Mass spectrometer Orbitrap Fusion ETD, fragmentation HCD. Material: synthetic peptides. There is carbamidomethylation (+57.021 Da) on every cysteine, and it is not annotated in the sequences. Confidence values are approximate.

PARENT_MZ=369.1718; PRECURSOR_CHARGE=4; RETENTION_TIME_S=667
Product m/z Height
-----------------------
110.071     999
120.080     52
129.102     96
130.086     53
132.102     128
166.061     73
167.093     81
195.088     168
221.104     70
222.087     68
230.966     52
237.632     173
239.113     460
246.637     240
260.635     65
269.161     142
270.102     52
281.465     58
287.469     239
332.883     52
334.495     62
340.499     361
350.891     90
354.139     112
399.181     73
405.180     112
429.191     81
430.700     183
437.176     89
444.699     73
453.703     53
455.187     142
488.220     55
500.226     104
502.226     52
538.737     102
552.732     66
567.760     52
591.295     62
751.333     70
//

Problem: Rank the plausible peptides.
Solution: THTDERPHACHL [99%]

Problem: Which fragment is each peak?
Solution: immonium H = 110.071 | y1 = 132.102 | b2-H2O = 221.104 | b2 = 239.113 | y2 = 269.161 | y8(3+) = 340.499 | HTD internal = 354.139 | y3 = 429.191 | b4-H2O = 437.176 | b4 = 455.187 | y4 = 500.226 | TDER internal = 502.226 | y9(2+) = 567.760

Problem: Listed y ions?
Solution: y1, y2, y3, y4, y8 and y9.